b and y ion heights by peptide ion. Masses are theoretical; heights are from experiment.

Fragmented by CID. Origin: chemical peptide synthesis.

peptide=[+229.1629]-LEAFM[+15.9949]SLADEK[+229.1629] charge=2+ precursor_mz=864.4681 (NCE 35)
mz: 343.254, int: 0.143 <b1>
mz: 376.276, int: 0.286 <y1>
mz: 472.297, int: 0.286 <b2>
mz: 505.318, int: 1.000 <y2>
mz: 543.334, int: 0.286 <b3>
mz: 620.345, int: 0.286 <y3>
mz: 690.402, int: 0.286 <b4>
mz: 691.382, int: 0.286 <y4>
mz: 804.466, int: 0.143 <y5>
mz: 837.438, int: 0.143 <b5>
mz: 891.498, int: 0.286 <y6>
mz: 1223.618, int: 0.571 <b9>
mz: 1352.661, int: 0.143 <b10>

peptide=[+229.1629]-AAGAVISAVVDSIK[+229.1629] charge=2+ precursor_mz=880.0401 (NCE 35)
mz: 301.207, int: 0.100 <b1>
mz: 372.244, int: 0.120 <b2>
mz: 376.276, int: 0.320 <y1>
mz: 429.266, int: 0.200 <b3>
mz: 489.360, int: 0.080 <y2>
mz: 500.303, int: 0.500 <b4>
mz: 576.392, int: 1.000 <y3>
mz: 599.371, int: 0.680 <b5>
mz: 665.911, int: 0.010 <y11^2+>
mz: 691.419, int: 0.230 <y4>
mz: 712.456, int: 0.470 <b6>
mz: 790.487, int: 0.310 <y5>
mz: 799.488, int: 0.300 <b7>
mz: 870.525, int: 0.070 <b8>
mz: 889.556, int: 0.140 <y6>
mz: 960.593, int: 0.220 <y7>
mz: 969.593, int: 0.370 <b9>
mz: 1047.625, int: 0.570 <y8>
mz: 1068.661, int: 0.180 <b10>
mz: 1160.709, int: 0.490 <y9>
mz: 1183.688, int: 0.630 <b11>
mz: 1259.777, int: 0.180 <y10>
mz: 1270.720, int: 0.070 <b12>
mz: 1330.814, int: 0.050 <y11>
mz: 1383.804, int: 0.030 <b13>
mz: 1387.836, int: 0.140 <y12>
mz: 1458.873, int: 0.120 <y13>

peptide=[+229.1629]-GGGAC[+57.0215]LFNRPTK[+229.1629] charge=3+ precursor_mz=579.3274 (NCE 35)
mz: 188.642, int: 0.040 <y1^2+>
mz: 287.692, int: 0.210 <y3^2+>
mz: 344.213, int: 0.050 <b2>
mz: 365.742, int: 0.090 <y4^2+>
mz: 376.276, int: 0.820 <y1>
mz: 401.235, int: 0.200 <b3>
mz: 422.764, int: 0.090 <y5^2+>
mz: 472.272, int: 0.220 <b4>
mz: 477.323, int: 0.280 <y2>
mz: 496.298, int: 0.010 <y6^2+>
mz: 552.840, int: 0.040 <y7^2+>
mz: 574.376, int: 0.770 <y3>
mz: 581.803, int: 0.060 <b9^2+>
mz: 630.329, int: 0.020 <b10^2+>
mz: 632.302, int: 0.680 <b5>
mz: 680.853, int: 0.070 <b11^2+>
mz: 696.885, int: 0.090 <y10^2+>
mz: 725.395, int: 0.170 <y11^2+>
mz: 730.477, int: 0.030 <y4>
mz: 745.386, int: 1.000 <b6>
mz: 844.520, int: 0.030 <y5>
mz: 892.455, int: 0.310 <b7>
mz: 991.589, int: 0.060 <y6>
mz: 1006.498, int: 0.130 <b8>
mz: 1104.673, int: 0.020 <y7>
mz: 1162.599, int: 0.020 <b9>
mz: 1264.703, int: 0.010 <y8>

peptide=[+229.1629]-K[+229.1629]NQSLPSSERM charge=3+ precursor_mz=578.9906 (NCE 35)
mz: 294.218, int: 0.045 <b1^2+>
mz: 306.159, int: 0.182 <y2>
mz: 351.239, int: 0.091 <b2^2+>
mz: 415.268, int: 0.364 <b3^2+>
mz: 458.784, int: 0.591 <b4^2+>
mz: 515.326, int: 0.727 <b5^2+>
mz: 517.750, int: 0.091 <y9^2+>
mz: 522.234, int: 0.045 <y4>
mz: 563.853, int: 0.818 <b6^2+>
mz: 607.369, int: 0.182 <b7^2+>
mz: 609.266, int: 0.091 <y5>
mz: 650.885, int: 0.182 <b8^2+>
mz: 701.471, int: 0.136 <b2>
mz: 706.319, int: 1.000 <y6>
mz: 715.406, int: 0.773 <b9^2+>
mz: 819.403, int: 0.091 <y7>
mz: 906.435, int: 0.136 <y8>
mz: 1029.646, int: 0.091 <b5>
mz: 1148.536, int: 0.045 <y10>

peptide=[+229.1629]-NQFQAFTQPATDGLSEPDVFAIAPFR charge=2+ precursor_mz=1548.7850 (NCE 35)
mz: 472.272, int: 0.060 <b2>
mz: 490.277, int: 0.050 <y4>
mz: 603.361, int: 0.020 <y5>
mz: 619.340, int: 0.130 <b3>
mz: 674.398, int: 0.050 <y6>
mz: 747.399, int: 0.350 <b4>
mz: 817.415, int: 0.030 <y15^2+>
mz: 818.436, int: 0.340 <b5>
mz: 821.467, int: 0.080 <y7>
mz: 903.457, int: 0.010 <y17^2+>
mz: 920.535, int: 0.610 <y8>
mz: 965.504, int: 0.440 <b6>
mz: 1035.562, int: 0.020 <y9>
mz: 1066.552, int: 0.310 <b7>
mz: 1132.615, int: 0.640 <y10>
mz: 1175.589, int: 0.010 <y22^2+>
mz: 1194.610, int: 0.740 <b8>
mz: 1261.658, int: 0.100 <y11>
mz: 1291.663, int: 0.020 <b9>
mz: 1348.690, int: 0.190 <y12>
mz: 1362.700, int: 0.080 <b10>
mz: 1461.774, int: 0.050 <y13>
mz: 1463.748, int: 0.060 <b11>
mz: 1518.795, int: 1.000 <y14>
mz: 1578.775, int: 0.400 <b12>
mz: 1633.822, int: 0.110 <y15>
mz: 1635.797, int: 0.040 <b13>
mz: 1734.870, int: 0.120 <y16>
mz: 1748.880, int: 0.070 <b14>
mz: 1805.907, int: 0.040 <y17>
mz: 1835.913, int: 0.030 <b15>
mz: 1902.960, int: 0.960 <y18>
mz: 1964.955, int: 0.160 <b16>

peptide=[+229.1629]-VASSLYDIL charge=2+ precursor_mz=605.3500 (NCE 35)
mz: 574.340, int: 0.071 <b4>
mz: 687.424, int: 0.214 <b5>
mz: 850.487, int: 0.143 <b6>
mz: 965.514, int: 1.000 <b7>

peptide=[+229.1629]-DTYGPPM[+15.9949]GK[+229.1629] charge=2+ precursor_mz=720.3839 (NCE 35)
mz: 345.197, int: 0.360 <b1>
mz: 376.276, int: 0.070 <y1>
mz: 387.723, int: 0.030 <y5^2+>
mz: 416.233, int: 0.020 <y6^2+>
mz: 433.297, int: 0.190 <y2>
mz: 446.245, int: 0.280 <b2>
mz: 580.333, int: 0.030 <y3>
mz: 609.308, int: 0.580 <b3>
mz: 666.330, int: 1.000 <b4>
mz: 677.385, int: 0.090 <y4>
mz: 763.382, int: 0.110 <b5>
mz: 774.438, int: 0.440 <y5>
mz: 831.460, int: 0.420 <y6>
mz: 860.435, int: 0.020 <b6>
mz: 994.523, int: 0.140 <y7>
mz: 1007.471, int: 0.060 <b7>
mz: 1064.492, int: 0.030 <b8>
mz: 1095.571, int: 0.230 <y8>

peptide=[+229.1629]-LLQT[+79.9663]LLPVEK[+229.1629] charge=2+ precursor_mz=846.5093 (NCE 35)
mz: 343.254, int: 0.100 <b1>
mz: 376.276, int: 0.170 <y1>
mz: 456.338, int: 0.120 <b2>
mz: 505.318, int: 0.080 <y2>
mz: 584.397, int: 0.150 <b3>
mz: 604.387, int: 0.020 <y3>
mz: 701.440, int: 1.000 <y4>
mz: 765.411, int: 0.010 <b4>
mz: 814.524, int: 0.390 <y5>
mz: 878.495, int: 0.040 <b5>
mz: 927.608, int: 0.430 <y6>
mz: 991.579, int: 0.450 <b6>
mz: 1108.622, int: 0.020 <y7>
mz: 1187.700, int: 0.020 <b8>
mz: 1236.680, int: 0.020 <y8>
mz: 1316.743, int: 0.050 <b9>
mz: 1349.764, int: 0.040 <y9>

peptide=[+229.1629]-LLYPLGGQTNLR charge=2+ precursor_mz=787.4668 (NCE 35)
mz: 343.254, int: 0.250 <b1>
mz: 344.690, int: 0.020 <y6^2+>
mz: 456.338, int: 0.470 <b2>
mz: 619.402, int: 0.660 <b3>
mz: 688.374, int: 0.030 <y6>
mz: 716.454, int: 0.020 <b4>
mz: 745.395, int: 0.100 <y7>
mz: 829.539, int: 0.080 <b5>
mz: 858.479, int: 0.030 <y8>
mz: 886.560, int: 0.030 <b6>
mz: 943.581, int: 0.020 <b7>
mz: 955.532, int: 1.000 <y9>
mz: 1071.640, int: 0.030 <b8>
mz: 1118.595, int: 0.400 <y10>
mz: 1172.688, int: 0.010 <b9>
mz: 1231.679, int: 0.300 <y11>
mz: 1286.731, int: 0.030 <b10>
mz: 1399.815, int: 0.040 <b11>

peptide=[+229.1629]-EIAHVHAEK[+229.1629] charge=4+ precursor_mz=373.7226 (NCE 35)
mz: 188.642, int: 0.020 <y1^2+>
mz: 238.476, int: 0.020 <y4^3+>
mz: 253.163, int: 0.030 <y2^2+>
mz: 271.499, int: 0.060 <y5^3+>
mz: 288.681, int: 0.150 <y3^2+>
mz: 306.178, int: 0.150 <b6^3+>
mz: 317.185, int: 0.370 <y6^3+>
mz: 329.857, int: 0.210 <b7^3+>
mz: 340.700, int: 0.210 <b4^2+>
mz: 357.211, int: 0.250 <y4^2+>
mz: 359.213, int: 0.430 <b1>
mz: 376.276, int: 0.080 <y1>
mz: 378.559, int: 0.010 <y8^3+>
mz: 390.234, int: 0.070 <b5^2+>
mz: 406.745, int: 0.230 <y5^2+>
mz: 458.764, int: 1.000 <b6^2+>
mz: 472.297, int: 0.360 <b2>
mz: 475.274, int: 0.590 <y6^2+>
mz: 494.282, int: 0.230 <b7^2+>
mz: 505.318, int: 0.300 <y2>
mz: 510.793, int: 0.150 <y7^2+>
mz: 543.334, int: 0.270 <b3>
mz: 558.804, int: 0.030 <b8^2+>
mz: 567.335, int: 0.040 <y8^2+>
mz: 576.355, int: 0.170 <y3>
mz: 680.393, int: 0.070 <b4>
mz: 713.414, int: 0.060 <y4>
mz: 779.461, int: 0.180 <b5>

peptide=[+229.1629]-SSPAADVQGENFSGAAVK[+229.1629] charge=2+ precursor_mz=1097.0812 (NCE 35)
mz: 317.202, int: 0.020 <b1>
mz: 376.276, int: 0.300 <y1>
mz: 404.234, int: 0.150 <b2>
mz: 475.344, int: 0.110 <y2>
mz: 546.381, int: 0.140 <y3>
mz: 572.324, int: 0.110 <b4>
mz: 617.418, int: 0.070 <y4>
mz: 643.361, int: 0.130 <b5>
mz: 674.440, int: 0.160 <y5>
mz: 758.388, int: 1.000 <b6>
mz: 761.472, int: 0.150 <y6>
mz: 857.457, int: 0.190 <b7>
mz: 895.468, int: 0.080 <y16^2+>
mz: 908.540, int: 0.140 <y7>
mz: 938.984, int: 0.030 <y17^2+>
mz: 985.515, int: 0.340 <b8>
mz: 1022.583, int: 0.260 <y8>
mz: 1042.537, int: 0.100 <b9>
mz: 1151.626, int: 0.050 <y9>
mz: 1171.579, int: 0.190 <b10>
mz: 1208.647, int: 0.340 <y10>
mz: 1285.622, int: 0.090 <b11>
mz: 1336.706, int: 0.170 <y11>
mz: 1432.691, int: 0.100 <b12>
mz: 1435.774, int: 0.570 <y12>
mz: 1519.723, int: 0.060 <b13>
mz: 1550.801, int: 0.170 <y13>
mz: 1576.744, int: 0.060 <b14>
mz: 1621.838, int: 0.050 <y14>
mz: 1647.781, int: 0.100 <b15>
mz: 1692.875, int: 0.020 <y15>
mz: 1718.818, int: 0.160 <b16>
mz: 1789.928, int: 0.210 <y16>
mz: 1817.887, int: 0.190 <b17>
mz: 1876.960, int: 0.040 <y17>

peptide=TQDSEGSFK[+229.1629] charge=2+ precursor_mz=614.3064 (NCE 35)
mz: 230.114, int: 0.210 <b2>
mz: 345.140, int: 0.180 <b3>
mz: 376.276, int: 0.570 <y1>
mz: 432.173, int: 0.090 <b4>
mz: 499.753, int: 0.060 <y7^2+>
mz: 523.344, int: 0.540 <y2>
mz: 561.215, int: 0.290 <b5>
mz: 563.783, int: 0.040 <y8^2+>
mz: 610.376, int: 0.010 <y3>
mz: 667.398, int: 1.000 <y4>
mz: 705.269, int: 0.110 <b7>
mz: 796.440, int: 0.250 <y5>
mz: 852.337, int: 0.130 <b8>
mz: 883.472, int: 0.300 <y6>
mz: 998.499, int: 0.600 <y7>

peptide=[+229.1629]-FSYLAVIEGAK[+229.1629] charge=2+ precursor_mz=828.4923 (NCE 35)
mz: 376.276, int: 0.320 <y1>
mz: 377.239, int: 0.240 <b1>
mz: 447.313, int: 0.110 <y2>
mz: 464.271, int: 0.250 <b2>
mz: 504.334, int: 0.880 <y3>
mz: 627.334, int: 0.510 <b3>
mz: 633.377, int: 0.670 <y4>
mz: 740.418, int: 0.770 <b4>
mz: 746.461, int: 0.990 <y5>
mz: 811.455, int: 0.880 <b5>
mz: 845.529, int: 0.530 <y6>
mz: 910.524, int: 1.000 <b6>
mz: 916.567, int: 0.730 <y7>
mz: 1023.608, int: 0.510 <b7>
mz: 1029.651, int: 0.390 <y8>
mz: 1152.650, int: 0.540 <b8>
mz: 1192.714, int: 0.180 <y9>
mz: 1209.672, int: 0.110 <b9>
mz: 1279.746, int: 0.340 <y10>
mz: 1280.709, int: 0.340 <b10>